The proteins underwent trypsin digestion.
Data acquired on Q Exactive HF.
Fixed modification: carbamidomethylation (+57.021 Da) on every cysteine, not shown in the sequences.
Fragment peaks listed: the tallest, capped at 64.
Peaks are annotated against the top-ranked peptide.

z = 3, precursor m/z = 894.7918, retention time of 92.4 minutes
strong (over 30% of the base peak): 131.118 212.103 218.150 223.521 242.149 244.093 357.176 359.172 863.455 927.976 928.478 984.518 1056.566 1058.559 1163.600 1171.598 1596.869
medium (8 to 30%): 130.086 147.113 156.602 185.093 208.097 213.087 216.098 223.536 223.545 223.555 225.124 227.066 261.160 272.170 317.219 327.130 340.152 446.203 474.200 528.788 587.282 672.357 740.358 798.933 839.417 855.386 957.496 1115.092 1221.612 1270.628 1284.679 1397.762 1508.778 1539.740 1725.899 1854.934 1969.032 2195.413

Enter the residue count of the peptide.
A total of 23 residues.

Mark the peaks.
147.113 y1 +K, 218.150 y2 +A, 317.219 y3 +V, 672.357 y6 +PEE, 957.496 y8 +RE, 1056.566 y9 +V, 528.788 y9(2+), 1171.598 y10 +D, 1284.679 y11 +I, 1397.762 y12 +L, 1596.869 y14 +AQ, 798.933 y14(2+), 863.455 y15(2+) +E, 1854.934 y16 +E, 927.976 y16(2+), 984.518 y17(2+) +L, 1163.600 y20(2+) +PNF, 242.149 b2 +IQ, 357.176 b3 +D, 130.086 y1-17, 225.124 b2-17, 340.152 b3-17, 185.093 int DP-28, 212.103 int PN, 213.087 int DP, 216.098 int QD-28, 244.093 int QD, 261.160 int FL, 327.130 int DPN, 359.172 int PNF, 474.200 int DPNF, 928.478 y16(2+) isotope

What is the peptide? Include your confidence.
1. IQDPNFLEEAQLIDVREPEEVAK (99%)

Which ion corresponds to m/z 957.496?
Peak m/z 957.496 -> y8: the last 8 residues (REPEEVAK), charge 1+.